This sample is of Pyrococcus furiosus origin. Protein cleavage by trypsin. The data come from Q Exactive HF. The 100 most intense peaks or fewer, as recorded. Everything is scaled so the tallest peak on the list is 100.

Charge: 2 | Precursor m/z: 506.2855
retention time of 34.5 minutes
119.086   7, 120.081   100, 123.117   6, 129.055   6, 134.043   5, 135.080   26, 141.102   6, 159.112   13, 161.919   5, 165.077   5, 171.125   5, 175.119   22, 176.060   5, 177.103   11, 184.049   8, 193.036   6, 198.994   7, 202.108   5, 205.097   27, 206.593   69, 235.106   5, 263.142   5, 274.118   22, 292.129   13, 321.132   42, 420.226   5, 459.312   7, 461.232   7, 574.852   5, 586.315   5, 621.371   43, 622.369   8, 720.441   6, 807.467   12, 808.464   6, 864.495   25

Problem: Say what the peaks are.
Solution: y1 +R 175.119; y5 621.371; y6 +V 720.441; y7 +S 807.467; y8 +G 864.495; b2 +FG 205.097; b3 +S 292.129; y3-NH3 420.226; b3-H2O 274.118; a2 177.103; internal AY 235.106; imm. F 120.081; y5 M+1 622.369; y7 M+1 808.464

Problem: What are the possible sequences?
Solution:
#1 FGSVIAYVR (confident, 99%)

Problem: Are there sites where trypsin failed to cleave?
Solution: No, none.

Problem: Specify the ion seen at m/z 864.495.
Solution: The ion at m/z 864.495 is y8, corresponding to the last 8 residues (GSVIAYVR), charge 1+.